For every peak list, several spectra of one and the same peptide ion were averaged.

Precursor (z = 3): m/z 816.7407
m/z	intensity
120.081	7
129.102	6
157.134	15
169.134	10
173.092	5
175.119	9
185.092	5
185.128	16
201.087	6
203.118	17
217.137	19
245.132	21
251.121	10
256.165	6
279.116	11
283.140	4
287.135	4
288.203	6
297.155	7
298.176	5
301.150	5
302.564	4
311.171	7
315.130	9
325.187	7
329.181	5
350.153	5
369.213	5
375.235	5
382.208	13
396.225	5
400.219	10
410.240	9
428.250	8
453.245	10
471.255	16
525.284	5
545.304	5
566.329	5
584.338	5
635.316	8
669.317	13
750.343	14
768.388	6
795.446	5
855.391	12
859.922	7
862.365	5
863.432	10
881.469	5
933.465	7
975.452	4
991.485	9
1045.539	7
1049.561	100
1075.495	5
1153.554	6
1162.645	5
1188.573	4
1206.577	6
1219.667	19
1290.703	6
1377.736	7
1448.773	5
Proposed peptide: GVISALPTPYDQSQQIDMESLR, strong
Share of listed intensity explained: 18%
Assignments:
120.081	7	n/a
129.102	6	a2
157.134	15	n/a
169.134	10	n/a
173.092	5	n/a
175.119	9	y1
185.092	5	n/a
185.128	16	n/a
201.087	6	n/a
203.118	17	n/a
217.137	19	n/a
245.132	21	n/a
251.121	10	n/a
256.165	6	n/a
279.116	11	n/a
283.140	4	n/a
287.135	4	n/a
288.203	6	y2
297.155	7	n/a
298.176	5	n/a
301.150	5	n/a
302.564	4	n/a
311.171	7	n/a
315.130	9	n/a
325.187	7	n/a
329.181	5	n/a
350.153	5	n/a
369.213	5	n/a
375.235	5	y3
382.208	13	n/a
396.225	5	n/a
400.219	10	n/a
410.240	9	b5-H2O
428.250	8	b5
453.245	10	n/a
471.255	16	n/a
525.284	5	n/a
545.304	5	n/a
566.329	5	n/a
584.338	5	n/a
635.316	8	y5
669.317	13	n/a
750.343	14	y6
768.388	6	n/a
795.446	5	n/a
855.391	12	y14^2
859.922	7	n/a
862.365	5	n/a
863.432	10	y7
881.469	5	n/a
933.465	7	n/a
975.452	4	n/a
991.485	9	y8
1045.539	7	n/a
1049.561	100	n/a
1075.495	5	n/a
1153.554	6	n/a
1162.645	5	n/a
1188.573	4	y10-H2O
1206.577	6	y10
1219.667	19	n/a
1290.703	6	n/a
1377.736	7	n/a
1448.773	5	n/a

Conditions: This sample is of Escherichia coli origin. The peptide ions were fragmented by HCD.